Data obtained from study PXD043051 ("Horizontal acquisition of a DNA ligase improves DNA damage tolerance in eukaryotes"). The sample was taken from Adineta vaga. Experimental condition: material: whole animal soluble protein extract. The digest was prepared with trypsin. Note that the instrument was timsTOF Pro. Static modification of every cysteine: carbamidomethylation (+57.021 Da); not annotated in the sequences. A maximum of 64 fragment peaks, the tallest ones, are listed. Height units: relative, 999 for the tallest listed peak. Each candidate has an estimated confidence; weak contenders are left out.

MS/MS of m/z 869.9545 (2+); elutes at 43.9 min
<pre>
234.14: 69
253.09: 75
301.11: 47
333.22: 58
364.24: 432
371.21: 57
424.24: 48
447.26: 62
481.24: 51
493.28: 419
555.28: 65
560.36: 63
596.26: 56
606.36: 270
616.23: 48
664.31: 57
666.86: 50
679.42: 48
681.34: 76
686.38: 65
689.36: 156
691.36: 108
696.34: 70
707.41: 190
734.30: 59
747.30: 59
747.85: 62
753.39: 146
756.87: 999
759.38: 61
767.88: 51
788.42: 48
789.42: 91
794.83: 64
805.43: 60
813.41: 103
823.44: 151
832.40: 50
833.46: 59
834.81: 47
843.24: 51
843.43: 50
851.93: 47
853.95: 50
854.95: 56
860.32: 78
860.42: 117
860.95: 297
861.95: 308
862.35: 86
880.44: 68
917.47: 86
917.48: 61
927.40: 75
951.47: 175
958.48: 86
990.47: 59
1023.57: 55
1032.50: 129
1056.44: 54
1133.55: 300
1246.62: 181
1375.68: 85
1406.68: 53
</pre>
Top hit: LLHELTDEVNQNVSK
Conf.: almost certain, 99%
Also possible: nothing close
Modifications: none
Elemental formula: C74H123N21O27
Calculated monoisotopic mass: 1737.8897 Da
Error: +2.7 ppm
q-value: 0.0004
Observed mass: 1737.894 Da
Order not shown by the fragments: N10-Q11, S14-K15
Peak assignments: y2 = 234.14 | y3 = 333.22 | b3 = 364.24 | y4 = 447.26 | HELT internal = 481.24 | b4 = 493.28 | b5 = 606.36 | y6 = 689.36 | b6 = 707.41 | y13-H2O^2 = 747.85 | b13^2 = 753.39 | y13^2 = 756.87 | y7 = 788.42 | y14^2 = 813.41 | precursor-H2O^2 = 860.95 | y8 = 917.47 | b8 = 951.47 | y9 = 1032.50 | y10 = 1133.55 | y11 = 1246.62 | y12 = 1375.68 | b12 = 1406.68